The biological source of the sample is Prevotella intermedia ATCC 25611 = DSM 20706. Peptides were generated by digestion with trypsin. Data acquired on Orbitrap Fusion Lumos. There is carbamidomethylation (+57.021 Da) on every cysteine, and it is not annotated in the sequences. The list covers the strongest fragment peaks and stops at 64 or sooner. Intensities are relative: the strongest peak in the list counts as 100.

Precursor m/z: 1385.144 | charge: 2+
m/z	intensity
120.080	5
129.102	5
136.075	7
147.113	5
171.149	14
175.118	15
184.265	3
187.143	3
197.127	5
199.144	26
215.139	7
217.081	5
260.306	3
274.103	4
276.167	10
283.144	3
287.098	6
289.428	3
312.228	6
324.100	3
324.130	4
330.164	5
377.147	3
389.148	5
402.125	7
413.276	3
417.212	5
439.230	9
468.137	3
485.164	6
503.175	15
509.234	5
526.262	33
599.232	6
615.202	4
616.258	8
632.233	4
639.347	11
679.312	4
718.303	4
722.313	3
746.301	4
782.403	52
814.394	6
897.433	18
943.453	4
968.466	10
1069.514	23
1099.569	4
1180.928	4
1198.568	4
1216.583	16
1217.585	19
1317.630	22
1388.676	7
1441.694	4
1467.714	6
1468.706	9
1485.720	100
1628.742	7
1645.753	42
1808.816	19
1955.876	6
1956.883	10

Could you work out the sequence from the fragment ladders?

The precursor at m/z 1385.144 with charge 2+ has a neutral mass of 2768.273 Da.

Reading the y ions from the C-terminus, with water plus a proton (19.018) as the start:
y1 175.118: +156.100 = R
y2 276.167: +101.049 = T
y3 439.230: +163.063 = Y
y4 526.262: +87.032 = S
y5 639.347: +113.085 = L/I
y6 782.403: +143.056 = E(+14.02)
y7 897.433: +115.030 = D
y8 968.466: +71.033 = A
y9 1069.514: +101.048 = T
y10 1216.583: +147.069 = F
y11 1317.630: +101.047 = T
y12 1388.676: +71.046 = A
y13 1485.720: +97.044 = P
y14 1645.753: +160.033 = C(+57.02)
y15 1808.816: +163.063 = Y
y16 1955.876: +147.060 = F
Delta (MH+ - last y): 813.40 = unidentified residues

b series from the N-terminal end, starting value H+ (1.007):
b2 199.144: +198.137 = maybe V + V
b3 312.228: +113.084 = L/I
b4 413.276: +101.048 = T
b? 814.394: +401.118 = unidentified residues

Reading, N- to C-terminus: {198.137}LT{401.118}FYCPATFTADE[+14.0157]LSYTR (unresolved stretches are given as masses). L stands for leucine or isoleucine, which have the same mass.

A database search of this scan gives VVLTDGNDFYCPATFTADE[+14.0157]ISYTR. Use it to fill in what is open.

Gap 198.137 -> VV (198.137)
Gap 401.118 -> DGND (401.118)
Calculated mass 2768.264 Da; observed 2768.273 Da.

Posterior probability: 90%
Explained peaks:
| m/z | ion |
|---|---|
| 120.080 | imm F |
| 136.075 | imm Y |
| 171.149 | a2 |
| 175.118 | y1 |
| 187.143 | int LT-CO |
| 197.127 | int LT-H2O |
| 199.144 | b2 |
| 215.139 | int LT |
| 217.081 | int TD |
| 274.103 | int TDG |
| 276.167 | y2 |
| 287.098 | int DGN |
| 312.228 | b3 |
| 324.100 | int YC |
| 330.164 | int LTD |
| 377.147 | int NDF |
| 402.125 | int DGND |
| 413.276 | b4 |
| 417.212 | int PATF |
| 439.230 | y3 |
| 509.234 | y4-NH3 |
| 526.262 | y4 |
| 639.347 | y5 |
| 782.403 | y6 |
| 814.394 | b8 |
| 897.433 | y7 |
| 943.453 | b9-H2O |
| 968.466 | y8 |
| 1069.514 | y9 |
| 1198.568 | y10-H2O |
| 1216.583 | y10 |
| 1217.585 | y10 13C |
| 1317.630 | y11 |
| 1388.676 | y12 |
| 1467.714 | y13-H2O |
| 1468.706 | y13-NH3 |
| 1485.720 | y13 |
| 1645.753 | y14 |
| 1808.816 | y15 |
| 1955.876 | y16 |
| 1956.883 | y16 13C |